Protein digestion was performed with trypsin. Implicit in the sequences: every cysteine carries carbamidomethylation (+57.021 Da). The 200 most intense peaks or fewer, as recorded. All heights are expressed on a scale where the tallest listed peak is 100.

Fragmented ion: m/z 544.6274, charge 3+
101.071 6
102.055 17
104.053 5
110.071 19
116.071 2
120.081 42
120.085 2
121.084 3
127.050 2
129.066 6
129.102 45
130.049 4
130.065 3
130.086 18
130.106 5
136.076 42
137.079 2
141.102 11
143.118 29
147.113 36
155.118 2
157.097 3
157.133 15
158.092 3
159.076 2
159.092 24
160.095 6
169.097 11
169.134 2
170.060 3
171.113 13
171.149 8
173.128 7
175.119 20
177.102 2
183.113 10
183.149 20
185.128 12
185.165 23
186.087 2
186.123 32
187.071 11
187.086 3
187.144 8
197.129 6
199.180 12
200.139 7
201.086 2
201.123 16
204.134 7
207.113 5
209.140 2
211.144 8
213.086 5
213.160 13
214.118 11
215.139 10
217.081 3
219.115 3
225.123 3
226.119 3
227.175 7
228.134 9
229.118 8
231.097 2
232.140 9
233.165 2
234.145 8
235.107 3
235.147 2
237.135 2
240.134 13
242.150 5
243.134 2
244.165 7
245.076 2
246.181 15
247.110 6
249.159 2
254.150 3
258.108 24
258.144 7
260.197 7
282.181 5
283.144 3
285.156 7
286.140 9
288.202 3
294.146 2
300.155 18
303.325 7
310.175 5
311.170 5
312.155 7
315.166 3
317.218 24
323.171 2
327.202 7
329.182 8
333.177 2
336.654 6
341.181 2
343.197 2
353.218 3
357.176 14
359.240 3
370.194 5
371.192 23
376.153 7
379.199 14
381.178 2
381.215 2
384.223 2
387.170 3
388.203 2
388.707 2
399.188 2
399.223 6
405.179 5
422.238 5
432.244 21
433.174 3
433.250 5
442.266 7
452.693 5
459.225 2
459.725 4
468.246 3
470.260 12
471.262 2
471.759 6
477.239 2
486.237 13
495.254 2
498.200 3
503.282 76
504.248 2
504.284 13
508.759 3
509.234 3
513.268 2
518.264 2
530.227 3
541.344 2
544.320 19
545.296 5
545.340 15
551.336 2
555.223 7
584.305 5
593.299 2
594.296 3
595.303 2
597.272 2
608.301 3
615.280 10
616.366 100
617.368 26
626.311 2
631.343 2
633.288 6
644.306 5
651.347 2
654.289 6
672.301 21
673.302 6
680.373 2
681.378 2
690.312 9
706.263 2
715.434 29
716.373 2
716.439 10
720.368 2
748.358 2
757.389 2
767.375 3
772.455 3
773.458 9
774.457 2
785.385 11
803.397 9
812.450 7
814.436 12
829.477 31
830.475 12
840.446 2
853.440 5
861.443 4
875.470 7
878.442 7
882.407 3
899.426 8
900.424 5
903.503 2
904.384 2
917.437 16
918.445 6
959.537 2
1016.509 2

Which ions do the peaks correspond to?
147.11 (y1+ +K); 246.18 (y2+ +V); 317.22 (y3+ +A); 432.24 (y4+ +D); 503.28 (y5+ +A); 616.37 (y6+ +L); 715.43 (y7+ +V); 829.48 (y8+ +N); 258.14 (b2+ +EK); 405.18 (b3+ +M(+15.99)); 504.25 (b4+ +V); 633.29 (b5+ +E); 690.31 (b6+ +G); 803.40 (b7+ +I); 917.44 (b8+ +N); 459.23 (b8++); 1016.51 (b9+ +V); 508.76 (b9++); 129.10 (y1-H2O+); 130.09 (y1-NH3+); 812.45 (y8-NH3+); 240.13 (b2-H2O+); 341.18 (b3-CH4SO+); 387.17 (b3-H2O+); 486.24 (b4-H2O+); 615.28 (b5-H2O+); 626.31 (b6-CH4SO+); 672.30 (b6-H2O+); 336.65 (b6-H2O++); 785.39 (b7-H2O+); 853.44 (b8-CH4SO+); 899.43 (b8-H2O+); 102.06 (a1+); 258.11 (int ADA); 285.16 (int GIN); 286.14 (int VEG); 300.16 (int EGI); 327.20 (int INV); 357.18 (int ADAV); 371.19 (int LADA); 376.15 (int M(+15.99)VE); 384.22 (int GINV); 399.22 (int VEGI); 433.17 (int M(+15.99)VEG); 104.05 (immonium M); 433.25 (y4+ M+1); 504.28 (y5+ M+1); 617.37 (y6+ M+1); 673.30 (b6-H2O+ M+1); 716.44 (y7+ M+1); 830.48 (y8+ M+1); 900.42 (b8-H2O+ M+1); 918.45 (b8+ M+1)

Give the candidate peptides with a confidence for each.
1. EKM(+15.99)VEGINVLADAVK (high, 99%)

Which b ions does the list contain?
b2, b3, b4, b5, b6, b7, b8 and b9.

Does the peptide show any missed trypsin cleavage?
Uncut after K2; total 1.